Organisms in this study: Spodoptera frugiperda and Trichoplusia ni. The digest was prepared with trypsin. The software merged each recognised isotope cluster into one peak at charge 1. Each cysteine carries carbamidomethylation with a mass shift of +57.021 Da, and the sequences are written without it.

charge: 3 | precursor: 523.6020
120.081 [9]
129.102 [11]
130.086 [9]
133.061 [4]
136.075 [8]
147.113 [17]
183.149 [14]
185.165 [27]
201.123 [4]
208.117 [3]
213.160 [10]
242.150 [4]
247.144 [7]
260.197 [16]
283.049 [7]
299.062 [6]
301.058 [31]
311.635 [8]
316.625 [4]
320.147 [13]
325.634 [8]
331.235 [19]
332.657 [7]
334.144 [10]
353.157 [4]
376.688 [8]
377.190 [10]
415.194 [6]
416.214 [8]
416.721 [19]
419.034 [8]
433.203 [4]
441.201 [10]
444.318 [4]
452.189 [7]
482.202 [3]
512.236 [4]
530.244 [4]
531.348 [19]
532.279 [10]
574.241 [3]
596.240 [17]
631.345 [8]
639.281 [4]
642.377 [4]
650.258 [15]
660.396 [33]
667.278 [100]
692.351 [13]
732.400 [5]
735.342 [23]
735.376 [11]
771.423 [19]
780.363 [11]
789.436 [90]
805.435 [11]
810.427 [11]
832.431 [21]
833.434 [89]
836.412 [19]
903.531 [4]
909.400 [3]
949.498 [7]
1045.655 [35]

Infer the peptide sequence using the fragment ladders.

At charge 3+, a precursor m/z of 523.6020 gives a neutral mass of 1567.784 Da.

Take water plus a proton (19.018) as the start and read the y series from the C-terminus:
y1 147.113: +128.095 = K
y2 260.197: +113.084 = L/I
y3 331.235: +71.038 = A
y4 444.318: +113.083 = L/I
y5 531.348: +87.030 = S
y6 660.396: +129.048 = E
y7 789.436: +129.040 = E
From the final y ion to the whole peptide (MH+): 779.36 = a gap of unknown composition

Reading from the N-terminal end, the b series starts at a proton (1.007):
b ion 353.157: +352.150 = a gap of unknown composition
b ion 482.202: +129.045 = E
b ion 596.240: +114.038 = N
b ion 667.278: +71.038 = A
b ion 780.363: +113.085 = L/I
b ion 909.400: +129.037 = E

Partial sequence: <352.150>ENALEESLALK. I and L are not distinguished.

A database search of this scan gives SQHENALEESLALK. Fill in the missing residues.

SQH weighs 352.150, for the gap of 352.150.
Its calculated mass is 1567.784 Da, and the precursor gives 1567.784.

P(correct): 0.99
Fragment ions:
| m/z | ion |
|---|---|
| 667.28 | b6 |
| 789.44 | y7 |
| 660.40 | y6 |
| 331.24 | y3 |
| 771.42 | y7-H2O |
| 531.35 | y5 |
| 147.11 | y1 |
| 596.24 | b5 |
| 260.20 | y2 |
| 650.26 | b6-NH3 |
| 129.10 | y1-H2O |
| 780.36 | b7 |
| 334.14 | b6++ |
| 130.09 | y1-NH3 |
| 325.63 | b6-NH3++ |
| 452.19 | int(HENA) |
| 444.32 | y4 |
| 201.12 | int(SL) |
| 639.28 | a6 |
| 642.38 | y6-H2O |
| 353.16 | b3 |
| 909.40 | b8 |
| 482.20 | b4 |